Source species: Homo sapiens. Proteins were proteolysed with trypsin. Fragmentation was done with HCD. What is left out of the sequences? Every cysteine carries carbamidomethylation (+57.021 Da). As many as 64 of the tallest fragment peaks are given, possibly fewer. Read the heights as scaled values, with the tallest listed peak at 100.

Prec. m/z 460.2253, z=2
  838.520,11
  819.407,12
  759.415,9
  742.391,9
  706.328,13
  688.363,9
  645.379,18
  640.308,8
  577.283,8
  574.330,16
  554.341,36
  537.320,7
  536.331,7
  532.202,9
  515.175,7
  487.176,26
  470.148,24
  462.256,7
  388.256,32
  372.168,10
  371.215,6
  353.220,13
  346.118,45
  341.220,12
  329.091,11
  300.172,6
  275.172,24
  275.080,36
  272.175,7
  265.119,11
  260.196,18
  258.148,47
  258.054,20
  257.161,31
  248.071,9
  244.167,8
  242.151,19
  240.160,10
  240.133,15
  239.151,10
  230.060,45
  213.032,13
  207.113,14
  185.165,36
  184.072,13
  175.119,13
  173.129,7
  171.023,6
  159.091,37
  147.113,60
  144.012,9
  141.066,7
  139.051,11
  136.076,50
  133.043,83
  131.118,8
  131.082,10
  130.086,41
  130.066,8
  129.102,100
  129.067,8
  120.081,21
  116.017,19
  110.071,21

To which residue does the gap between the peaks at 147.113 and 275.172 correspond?
That is a gap of 128.059, so it matches glutamine (Q) (residue mass 128.059).

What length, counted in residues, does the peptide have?
Residue count: 7.

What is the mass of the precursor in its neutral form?
The calculation (m/z − 1.00728) × 2 returns 918.436 Da.

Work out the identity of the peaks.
[(147.113, "y1"), (275.172, "y2"), (388.256, "y3"), (574.330, "y4"), (645.379, "y5"), (759.415, "y6"), (275.080, "b2"), (346.118, "b3"), (532.202, "b4"), (129.102, "y1-H2O"), (130.086, "y1-NH3"), (257.161, "y2-H2O"), (258.148, "y2-NH3"), (742.391, "y6-NH3"), (258.054, "b2-NH3"), (329.091, "b3-NH3"), (515.175, "b4-NH3"), (133.043, "a1"), (372.168, "internal-NAW"), (159.091, "immonium W")]

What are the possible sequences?
CNAWLQK, firm

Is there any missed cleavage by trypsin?
None were missed.

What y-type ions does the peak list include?
y1, y2, y3, y4, y5 and y6.

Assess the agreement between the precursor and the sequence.
The deviation from the calculated m/z of 460.2264 is -2.3 ppm.